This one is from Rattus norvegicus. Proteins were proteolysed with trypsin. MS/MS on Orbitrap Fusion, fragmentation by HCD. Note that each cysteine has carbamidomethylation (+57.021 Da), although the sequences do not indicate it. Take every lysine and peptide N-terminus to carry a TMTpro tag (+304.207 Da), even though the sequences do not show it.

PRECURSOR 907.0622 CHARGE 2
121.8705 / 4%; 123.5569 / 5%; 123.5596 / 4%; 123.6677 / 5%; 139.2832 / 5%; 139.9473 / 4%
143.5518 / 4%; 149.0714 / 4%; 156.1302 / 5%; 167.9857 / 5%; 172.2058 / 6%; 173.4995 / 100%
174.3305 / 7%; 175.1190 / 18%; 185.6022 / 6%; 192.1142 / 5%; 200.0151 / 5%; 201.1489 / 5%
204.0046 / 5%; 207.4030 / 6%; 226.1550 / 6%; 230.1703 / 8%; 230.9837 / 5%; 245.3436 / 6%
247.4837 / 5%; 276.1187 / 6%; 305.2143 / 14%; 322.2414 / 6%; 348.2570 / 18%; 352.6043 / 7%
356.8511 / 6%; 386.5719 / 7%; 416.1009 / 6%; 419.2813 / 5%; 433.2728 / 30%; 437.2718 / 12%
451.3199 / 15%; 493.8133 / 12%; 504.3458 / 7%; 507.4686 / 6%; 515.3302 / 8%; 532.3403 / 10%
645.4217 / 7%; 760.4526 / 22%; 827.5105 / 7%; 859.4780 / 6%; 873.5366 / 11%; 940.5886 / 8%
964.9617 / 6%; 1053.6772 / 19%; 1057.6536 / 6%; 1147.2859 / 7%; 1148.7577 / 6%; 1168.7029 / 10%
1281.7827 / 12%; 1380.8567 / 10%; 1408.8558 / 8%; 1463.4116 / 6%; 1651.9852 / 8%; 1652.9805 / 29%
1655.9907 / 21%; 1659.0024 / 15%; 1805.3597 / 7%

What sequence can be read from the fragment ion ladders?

With m/z 907.0622 and charge 2+, the precursor has a neutral mass of 1812.110 Da.

y series read C-terminus first; origin at water plus a proton (19.018):
y1 175.1190: +156.1012 = R
y(n) 515.3302: +340.2112 = an open gap
y(n) 827.5105: +312.1803 = an open gap
y(n) 940.5886: +113.0781 = L/I
y(n) 1053.6772: +113.0886 = L/I
y(n) 1168.7029: +115.0257 = D
y(n) 1281.7827: +113.0798 = L/I
y(n) 1380.8567: +99.0740 = V
Gap between the last y ion and the whole peptide (MH+): 432.26 = Q with the terminal +304.21

b ladder, starting at 1.007 for a proton, read from the N-terminus:
b1 433.2728: +432.2655 = Q with the terminal +304.21
b2 532.3403: +99.0675 = V
b3 645.4217: +113.0814 = L/I
b4 760.4526: +115.0309 = D
b5 873.5366: +113.0840 = L/I
b7 1057.6536: +184.1170 = possibly A + L/I (order not shown)

From b 1057.6536, y 827.5105 and the neutral mass: 71.04 = A
From b 1057.6536, y 515.3302 and the neutral mass: 241.14 = possibly L/I + Q (order not shown)

These steps get as far as QVLDLLA[241.14][340.2112]R, leaving the gaps open. L = Leu or Ile.

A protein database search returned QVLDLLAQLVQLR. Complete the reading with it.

The gap of 241.14 is QL, calculated 241.143.
The gap of 340.2112 is VQL, calculated 340.211.
Whole peptide: calculated 1812.116 Da, measured 1812.110.

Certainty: firm, 99%
Peak assignments: 175.1190 y1; 305.2143 tag ion; 433.2728 b1; 504.3458 a2; 515.3302 y4; 532.3403 b2; 645.4217 b3; 760.4526 b4; 827.5105 y7; 873.5366 b5; 940.5886 y8; 1053.6772 y9; 1057.6536 b7; 1168.7029 y10; 1281.7827 y11; 1380.8567 y12